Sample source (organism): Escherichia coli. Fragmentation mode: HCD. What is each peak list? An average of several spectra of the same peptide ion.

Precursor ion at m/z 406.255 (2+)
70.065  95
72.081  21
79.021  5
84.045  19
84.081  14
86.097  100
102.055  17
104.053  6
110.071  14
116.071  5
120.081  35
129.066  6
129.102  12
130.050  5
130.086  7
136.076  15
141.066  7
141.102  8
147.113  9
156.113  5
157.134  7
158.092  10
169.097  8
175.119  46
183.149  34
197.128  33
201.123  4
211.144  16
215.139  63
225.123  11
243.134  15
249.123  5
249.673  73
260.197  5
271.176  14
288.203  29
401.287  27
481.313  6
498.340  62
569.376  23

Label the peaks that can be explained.
y1 +R (175.119); y2 +L (288.203); y3 +I (401.287); y4 +P (498.340); y4^2 (249.673); y5 +A (569.376); b2 +EL (243.134); y1-NH3 (158.092); y2-NH3 (271.176); y4-NH3 (481.313); b2-H2O (225.123); a1 (102.055); a2 (215.139); AP-CO internal (141.102); AP internal (169.097); PI-CO internal (183.149); PI internal (211.144); imm P (70.065); imm E-H2O (84.045); imm L/I (86.097)

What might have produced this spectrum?
ELAPILR
Probability: 99%
Other possibilities: -

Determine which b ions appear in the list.
b2.

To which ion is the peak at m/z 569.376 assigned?
That's y5 at m/z 569.376, in other words the last 5 residues (APILR), charge 1+.

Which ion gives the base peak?
That peak, m/z 86.097, is imm L/I: the immonium ion of leucine or isoleucine.

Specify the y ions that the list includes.
y1, y2, y3, y4 and y5.